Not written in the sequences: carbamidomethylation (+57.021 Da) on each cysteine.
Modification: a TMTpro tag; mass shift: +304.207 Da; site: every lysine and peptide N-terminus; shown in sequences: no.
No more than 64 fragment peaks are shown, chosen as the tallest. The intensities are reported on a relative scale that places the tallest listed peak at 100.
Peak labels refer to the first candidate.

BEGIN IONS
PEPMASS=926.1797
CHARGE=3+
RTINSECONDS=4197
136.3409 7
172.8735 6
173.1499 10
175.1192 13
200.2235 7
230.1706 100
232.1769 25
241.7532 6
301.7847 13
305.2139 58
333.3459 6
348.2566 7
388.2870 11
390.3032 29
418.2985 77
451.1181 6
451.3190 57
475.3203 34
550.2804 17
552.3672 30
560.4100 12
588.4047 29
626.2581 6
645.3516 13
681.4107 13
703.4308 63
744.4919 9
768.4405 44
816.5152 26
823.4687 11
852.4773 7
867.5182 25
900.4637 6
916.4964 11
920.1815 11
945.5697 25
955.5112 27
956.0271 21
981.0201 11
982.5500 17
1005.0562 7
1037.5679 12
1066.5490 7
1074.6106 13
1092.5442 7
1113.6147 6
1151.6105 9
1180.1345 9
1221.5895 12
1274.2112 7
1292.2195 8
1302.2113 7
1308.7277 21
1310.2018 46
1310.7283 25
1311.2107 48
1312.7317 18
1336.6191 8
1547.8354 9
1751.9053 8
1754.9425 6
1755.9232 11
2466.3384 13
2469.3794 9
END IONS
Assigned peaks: {"y1": 451.32, "y2": 552.37, "y3": 681.41, "y4": 768.44, "y5": 867.52, "y6": 982.55, "y9^2": 823.47, "y11^2": 916.50, "y12^2": 981.02, "y13^2": 1037.57, "y15^2": 1151.61, "y16^2": 1180.13, "b1": 418.30, "b2": 475.32, "b3": 588.40, "b4": 703.43, "b5": 816.52, "b6": 945.57, "b7": 1074.61, "b12^2": 955.51, "b13^2": 1005.06, "b8-H2O": 1113.61, "a1": 390.30, "a3": 560.41, "p-H2O^3": 920.18, "cleaved tag": 305.21}
Candidate sequences:
* LGIDLEEGACKDVSETK	0.99
PTMs: only the fixed ones
Molecular formula: C101[13C]21H205N23[15N]6O40S
Calculated mass: 2775.5146 Da
Explained intensity: 54%
Bonds covered: 14 of 16
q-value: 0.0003
Source protein: T-complex protein 1 subunit theta (CCT8, Q94K05)
Species: Arabidopsis thaliana
Stretches of unproven order: A9-K11

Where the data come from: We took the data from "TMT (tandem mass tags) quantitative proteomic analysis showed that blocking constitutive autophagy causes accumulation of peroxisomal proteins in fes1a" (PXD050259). The origin of the sample is Arabidopsis thaliana. Proteins were proteolysed with trypsin. Instrument: Q Exactive HF, HCD.